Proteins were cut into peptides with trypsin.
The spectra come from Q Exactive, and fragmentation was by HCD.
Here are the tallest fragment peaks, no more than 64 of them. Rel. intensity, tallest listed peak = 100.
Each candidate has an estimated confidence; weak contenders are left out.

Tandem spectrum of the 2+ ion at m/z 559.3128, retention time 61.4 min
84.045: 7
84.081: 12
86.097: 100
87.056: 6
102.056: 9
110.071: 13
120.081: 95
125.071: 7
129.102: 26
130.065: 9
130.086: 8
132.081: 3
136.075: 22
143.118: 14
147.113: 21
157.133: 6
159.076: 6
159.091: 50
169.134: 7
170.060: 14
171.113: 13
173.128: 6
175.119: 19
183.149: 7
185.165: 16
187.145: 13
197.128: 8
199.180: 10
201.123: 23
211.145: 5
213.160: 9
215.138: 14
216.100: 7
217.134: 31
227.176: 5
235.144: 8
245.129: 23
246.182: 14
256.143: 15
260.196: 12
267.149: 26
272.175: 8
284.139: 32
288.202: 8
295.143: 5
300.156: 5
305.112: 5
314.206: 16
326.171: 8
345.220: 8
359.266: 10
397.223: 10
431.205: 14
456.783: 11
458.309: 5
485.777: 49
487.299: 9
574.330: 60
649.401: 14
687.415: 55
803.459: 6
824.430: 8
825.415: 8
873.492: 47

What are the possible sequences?
FPWLSAAGLR, secure

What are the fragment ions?
  175.12 y_1 +R
  288.20 y_2 +L
  345.22 y_3 +G
  487.30 y_5 +AA
  574.33 y_6 +S
  687.42 y_7 +L
  873.49 y_8 +W
  485.78 y_9++ +P
  245.13 b_2 +FP
  431.21 b_3 +W
  217.13 a_2
  143.12 GL-CO internal
  159.08 SA internal
  171.11 GL internal
  173.13 LS-CO internal
  201.12 LS internal
  256.14 PW-CO internal
  284.14 PW internal
  397.22 PWL internal
  86.10 immonium L/I
  120.08 immonium F
  159.09 immonium W